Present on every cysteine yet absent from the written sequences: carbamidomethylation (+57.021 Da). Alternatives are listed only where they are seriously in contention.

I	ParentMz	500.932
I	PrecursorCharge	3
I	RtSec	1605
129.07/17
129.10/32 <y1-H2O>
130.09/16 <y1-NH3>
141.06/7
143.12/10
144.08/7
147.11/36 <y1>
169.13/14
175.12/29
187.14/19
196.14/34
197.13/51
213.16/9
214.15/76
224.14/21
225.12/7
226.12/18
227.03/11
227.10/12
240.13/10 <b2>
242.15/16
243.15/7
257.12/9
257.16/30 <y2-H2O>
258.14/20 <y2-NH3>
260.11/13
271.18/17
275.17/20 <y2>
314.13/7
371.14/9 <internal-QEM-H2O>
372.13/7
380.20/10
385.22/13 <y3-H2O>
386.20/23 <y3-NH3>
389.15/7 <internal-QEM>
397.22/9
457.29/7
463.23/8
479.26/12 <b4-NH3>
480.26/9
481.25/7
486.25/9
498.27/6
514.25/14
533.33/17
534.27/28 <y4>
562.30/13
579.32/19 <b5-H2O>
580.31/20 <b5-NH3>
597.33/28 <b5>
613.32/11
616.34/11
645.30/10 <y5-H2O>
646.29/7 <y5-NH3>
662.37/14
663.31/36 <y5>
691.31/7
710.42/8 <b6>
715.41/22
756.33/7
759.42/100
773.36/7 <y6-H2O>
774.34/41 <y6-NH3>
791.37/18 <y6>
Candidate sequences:
* [Carbamyl]-VPQKTIQEMQQK | 0.70
* VPQK[Carbamyl]TIQEMQQK | 0.15
Too few site-determining ions to place the modification firmly.
From protein: Alpha-actinin-4 (ACTN4, O43707); Taxon: Homo sapiens

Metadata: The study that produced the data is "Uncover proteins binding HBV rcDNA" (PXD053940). Sample organism: Homo sapiens. Experimental condition: strain: HepG2-NTCP-K7; material: cell extract; time: 5 min; extract: streptavidin bead pull-down, urea elution. The sample was digested using trypsin. Setup: Orbitrap Exploris 480, HCD.